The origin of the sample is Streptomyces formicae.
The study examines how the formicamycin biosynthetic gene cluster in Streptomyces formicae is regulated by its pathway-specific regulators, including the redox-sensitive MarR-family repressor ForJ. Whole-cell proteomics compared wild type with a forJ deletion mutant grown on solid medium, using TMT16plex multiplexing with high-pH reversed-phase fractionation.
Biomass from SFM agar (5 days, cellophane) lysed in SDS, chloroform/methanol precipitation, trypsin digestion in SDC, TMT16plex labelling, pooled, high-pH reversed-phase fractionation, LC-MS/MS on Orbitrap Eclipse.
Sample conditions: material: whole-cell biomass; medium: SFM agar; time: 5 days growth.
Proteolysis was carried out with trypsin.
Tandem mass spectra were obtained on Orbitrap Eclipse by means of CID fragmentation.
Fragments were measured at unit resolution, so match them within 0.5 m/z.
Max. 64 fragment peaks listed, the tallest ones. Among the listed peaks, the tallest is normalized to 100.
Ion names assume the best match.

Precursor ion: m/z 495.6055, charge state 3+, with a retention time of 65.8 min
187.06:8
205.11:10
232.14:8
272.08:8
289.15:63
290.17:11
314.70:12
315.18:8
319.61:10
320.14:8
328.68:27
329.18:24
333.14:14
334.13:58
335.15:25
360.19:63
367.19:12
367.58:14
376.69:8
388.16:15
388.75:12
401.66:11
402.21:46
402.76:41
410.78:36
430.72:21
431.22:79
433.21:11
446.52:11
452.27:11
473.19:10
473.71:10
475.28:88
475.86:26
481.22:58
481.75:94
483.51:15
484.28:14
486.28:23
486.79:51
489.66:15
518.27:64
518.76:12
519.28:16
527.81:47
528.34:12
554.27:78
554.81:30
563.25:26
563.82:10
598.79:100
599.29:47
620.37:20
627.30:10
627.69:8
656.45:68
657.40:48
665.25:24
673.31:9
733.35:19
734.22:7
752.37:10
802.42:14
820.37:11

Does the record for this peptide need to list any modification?
Yes. The peptide carries the following: a TMTpro tag on the N-terminus.

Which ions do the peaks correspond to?
ion	m/z
y2	232.14
y3-NH3	272.08
y3	289.15
y7 2+	333.14
y4	360.19
y8 2+	376.69
y5	431.22
y9 2+	433.21
b6-H2O 2+	475.28
y6	518.27
b7 2+	527.81
b8-H2O 2+	554.27
b8 2+	563.25
b9 2+	598.79
b3	620.37
b10 2+	627.30
y7	665.25
b4	733.35
b4 isotope	734.22
y8	752.37
b5-H2O	802.42
b5	820.37

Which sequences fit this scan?
[TMTpro]-SVELSFSAAGGR
Est. probability: 0.99